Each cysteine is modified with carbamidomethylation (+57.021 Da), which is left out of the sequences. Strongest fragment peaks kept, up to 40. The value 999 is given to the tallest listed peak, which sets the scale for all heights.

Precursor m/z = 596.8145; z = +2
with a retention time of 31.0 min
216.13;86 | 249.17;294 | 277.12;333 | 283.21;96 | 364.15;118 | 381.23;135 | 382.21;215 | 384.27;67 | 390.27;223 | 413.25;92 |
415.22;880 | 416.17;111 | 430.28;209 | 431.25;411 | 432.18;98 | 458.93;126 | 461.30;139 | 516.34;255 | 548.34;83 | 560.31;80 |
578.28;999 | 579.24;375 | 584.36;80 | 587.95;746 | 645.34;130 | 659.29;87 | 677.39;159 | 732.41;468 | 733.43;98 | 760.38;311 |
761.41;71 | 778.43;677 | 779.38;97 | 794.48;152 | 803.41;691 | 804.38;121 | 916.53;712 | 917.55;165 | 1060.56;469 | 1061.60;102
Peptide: YLIASETPGKN
Estimated confidence: 0.99
Runners-up: none close
Mods: none; Matched intensity: 69%; Backbone bonds with an ion: 7 of 10; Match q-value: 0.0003; Protein match: Kallistatin (SERPINA4, P29622); Order taken from the database: Y1-L2, P8-K10
Peak annotations: 249.17 is a2; 277.12 is b2; 390.27 is b3; 415.22 is y4; 416.17 is y4 13C; 458.93 is y9 2+; 461.30 is b4; 516.34 is y5; 548.34 is b5; 587.95 is precursor-H2O 2+; 645.34 is y6; 659.29 is b6-H2O; 677.39 is b6; 732.41 is y7; 733.43 is y7 13C; 760.38 is b7-H2O; 778.43 is b7; 779.38 is b7 13C; 803.41 is y8; 804.38 is y8 13C; 916.53 is y9; 917.55 is y9 13C; 1060.56 is b10; 1061.60 is b10 13C

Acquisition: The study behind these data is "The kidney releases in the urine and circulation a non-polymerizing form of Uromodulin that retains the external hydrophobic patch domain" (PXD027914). Sample origin: Homo sapiens. The sample: method: Orbitrap Fusion Lumos, chymotrypsin digest, CID. Enzymatic digestion was performed using chymotrypsin. The experiment used CID for fragmentation. Fragment tolerance: 0.5 m/z.